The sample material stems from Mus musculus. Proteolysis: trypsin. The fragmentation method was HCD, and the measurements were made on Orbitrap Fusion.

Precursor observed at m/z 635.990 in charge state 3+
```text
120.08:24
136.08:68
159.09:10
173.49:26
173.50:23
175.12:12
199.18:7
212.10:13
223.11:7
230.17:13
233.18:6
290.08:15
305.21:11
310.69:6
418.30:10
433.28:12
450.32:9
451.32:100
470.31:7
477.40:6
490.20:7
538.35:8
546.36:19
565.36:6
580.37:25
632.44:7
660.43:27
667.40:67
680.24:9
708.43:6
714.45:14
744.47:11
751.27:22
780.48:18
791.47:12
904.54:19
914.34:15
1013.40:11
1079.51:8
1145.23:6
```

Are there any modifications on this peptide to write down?
Yes: carbamidomethylation on C1 and a TMTpro tag on K13.

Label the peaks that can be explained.
120.08 (immonium F), 136.08 (immonium Y), 290.08 (b2), 305.21 (whole tag), 451.32 (y1), 580.37 (y2), 667.40 (y3), 680.24 (b5), 751.27 (b6), 780.48 (y4), 914.34 (b7), 1013.40 (b8)

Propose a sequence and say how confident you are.
1. C(+57.02)EFQDAYVLLSEK(+304.21) (99%)

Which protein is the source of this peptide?
60 kDa heat shock protein, mitochondrial (Hspd1, P63038), residues 237 to 249.

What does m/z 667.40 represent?
m/z 667.40 is y3: the last 3 residues (SEK), charge 1+.

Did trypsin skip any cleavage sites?
No missed sites.